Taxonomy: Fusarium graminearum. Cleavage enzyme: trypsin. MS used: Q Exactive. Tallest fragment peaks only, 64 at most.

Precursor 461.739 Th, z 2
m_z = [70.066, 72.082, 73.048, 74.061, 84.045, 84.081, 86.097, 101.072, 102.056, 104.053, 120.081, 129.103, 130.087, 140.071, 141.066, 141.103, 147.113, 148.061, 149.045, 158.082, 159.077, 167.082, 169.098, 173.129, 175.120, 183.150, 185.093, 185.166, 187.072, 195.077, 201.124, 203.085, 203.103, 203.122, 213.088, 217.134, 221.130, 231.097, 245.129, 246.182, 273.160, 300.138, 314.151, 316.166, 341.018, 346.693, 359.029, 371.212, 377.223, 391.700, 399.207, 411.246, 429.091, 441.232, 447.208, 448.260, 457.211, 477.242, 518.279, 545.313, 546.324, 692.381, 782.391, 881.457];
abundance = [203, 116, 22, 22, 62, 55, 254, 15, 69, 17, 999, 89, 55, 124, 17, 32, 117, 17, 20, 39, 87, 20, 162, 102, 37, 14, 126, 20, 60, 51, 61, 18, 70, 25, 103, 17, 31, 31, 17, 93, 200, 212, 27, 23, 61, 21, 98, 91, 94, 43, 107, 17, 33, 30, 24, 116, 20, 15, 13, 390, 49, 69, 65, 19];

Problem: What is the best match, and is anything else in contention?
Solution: ETFPAMVK
Conf.: secure, 99%

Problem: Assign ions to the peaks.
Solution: y1 = 147.113, y2 = 246.182, y3 = 377.223, y4 = 448.260, y5 = 545.313, y5++ = 273.160, y6 = 692.381, y6++ = 346.693, b2 = 231.097, y1-H2O = 129.103, y1-NH3 = 130.087, b2-H2O = 213.088, b4-H2O = 457.211, a1 = 102.056, a2 = 203.103, internal PA-CO = 141.103, internal PA = 169.098, internal AM = 203.085, internal FP-CO = 217.134, internal FP = 245.129, internal PAM = 300.138, internal FPA = 316.166, internal PAMV = 399.207, internal FPAM = 447.208, imm. P = 70.066, imm. V = 72.082, imm. T = 74.061, imm. E-H2O = 84.045, imm. K-NH3 = 84.081, imm. M = 104.053, imm. F = 120.081

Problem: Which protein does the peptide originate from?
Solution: Mannose-1-phosphate guanyltransferase (MPG1, Q4I1Y5, Gibberella zeae), residues 197 to 204.

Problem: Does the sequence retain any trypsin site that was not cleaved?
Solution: There are none.